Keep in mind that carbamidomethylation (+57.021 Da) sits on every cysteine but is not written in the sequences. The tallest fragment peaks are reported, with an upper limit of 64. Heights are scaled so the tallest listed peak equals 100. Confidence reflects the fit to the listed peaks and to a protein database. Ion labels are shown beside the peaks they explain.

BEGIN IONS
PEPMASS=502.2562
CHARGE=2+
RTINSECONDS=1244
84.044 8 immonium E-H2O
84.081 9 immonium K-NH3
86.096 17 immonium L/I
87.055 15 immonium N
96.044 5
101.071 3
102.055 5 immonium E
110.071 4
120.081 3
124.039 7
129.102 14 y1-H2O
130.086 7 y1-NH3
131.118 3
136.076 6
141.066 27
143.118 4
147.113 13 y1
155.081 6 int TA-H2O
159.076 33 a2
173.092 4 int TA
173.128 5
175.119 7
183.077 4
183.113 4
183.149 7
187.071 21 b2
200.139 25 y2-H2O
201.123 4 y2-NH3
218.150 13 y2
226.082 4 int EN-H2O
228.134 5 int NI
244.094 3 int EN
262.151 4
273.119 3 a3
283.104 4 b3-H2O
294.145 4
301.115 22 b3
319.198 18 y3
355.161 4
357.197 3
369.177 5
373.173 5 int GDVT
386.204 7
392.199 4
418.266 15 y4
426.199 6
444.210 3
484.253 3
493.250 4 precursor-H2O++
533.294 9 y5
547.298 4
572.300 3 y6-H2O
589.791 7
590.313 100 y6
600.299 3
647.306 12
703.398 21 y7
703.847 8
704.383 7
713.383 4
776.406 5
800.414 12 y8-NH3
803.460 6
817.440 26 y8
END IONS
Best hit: GENIGDVTAK [confident]
Mods: none | Molecular formula: C41H70N12O17 | Theoretical neutral mass: 1002.4982 Da | Precursor mass error: -0.3 ppm | Share of listed intensity explained: 70% | Bond coverage: 8 of 9 | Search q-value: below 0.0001 | Protein: Protein root UVB sensitive 6 (KIW84_040022, A0A9D4X413) | Precursor neutral mass: 1002.498 Da | Stretches of unproven order: G1-E2

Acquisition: The analysed material came from Lathyrus oleraceus. Recorded for this sample: material: chloroplast membrane fraction; extract: sucrose gradient membrane fraction, in-gel tryptic digest. Digestion: trypsin. Instrument of acquisition: Orbitrap Eclipse.